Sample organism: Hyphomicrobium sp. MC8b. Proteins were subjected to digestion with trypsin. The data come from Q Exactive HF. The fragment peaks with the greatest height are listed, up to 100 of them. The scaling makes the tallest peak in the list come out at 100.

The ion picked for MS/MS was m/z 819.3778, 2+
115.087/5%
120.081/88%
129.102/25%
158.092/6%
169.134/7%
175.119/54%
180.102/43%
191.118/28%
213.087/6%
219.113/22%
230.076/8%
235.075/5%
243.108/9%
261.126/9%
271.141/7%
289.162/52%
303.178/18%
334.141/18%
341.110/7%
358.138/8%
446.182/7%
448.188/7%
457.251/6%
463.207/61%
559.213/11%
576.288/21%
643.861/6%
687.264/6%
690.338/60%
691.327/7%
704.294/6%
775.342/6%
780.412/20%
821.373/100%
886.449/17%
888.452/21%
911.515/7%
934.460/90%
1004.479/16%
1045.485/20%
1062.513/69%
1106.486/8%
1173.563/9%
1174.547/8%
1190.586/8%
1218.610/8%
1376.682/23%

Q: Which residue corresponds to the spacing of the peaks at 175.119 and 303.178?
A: Gap 128.059: glutamine (Q), residue mass 128.059.

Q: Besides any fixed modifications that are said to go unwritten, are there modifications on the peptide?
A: Yes, the peptide bears carbamidomethylation on C11.

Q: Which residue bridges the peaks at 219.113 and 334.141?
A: The spacing comes out at 115.028. That corresponds to aspartate (D), residue mass 115.027.

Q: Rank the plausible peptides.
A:
1. FADNQQLMNIC[+57.0215]QR - confident, 99%

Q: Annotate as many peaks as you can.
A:
120.08 imm F
158.09 y_1-NH3+
175.12 y_1+
191.12 a_2+
219.11 b_2+
230.08 int. DN
243.11 int. NQ
303.18 y_2+
334.14 b_3+
358.14 int. DNQ
446.18 y_3-NH3+
448.19 b_4+
463.21 y_3+
559.21 b_5-NH3+
576.29 y_4+
687.26 b_6-NH3+
690.34 y_5+
704.29 b_6+
821.37 y_6+
934.46 y_7+
1045.49 y_8-NH3+
1062.51 y_8+
1173.56 y_9-NH3+
1190.59 y_9+

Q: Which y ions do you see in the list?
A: y1, y2, y3, y4, y5, y6, y7, y8 and y9.

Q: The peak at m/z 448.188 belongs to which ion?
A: You are looking at b_4+ at m/z 448.188, which corresponds to the first 4 residues (FADN), charge 1+.

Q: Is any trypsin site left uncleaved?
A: Missed cleavages: none.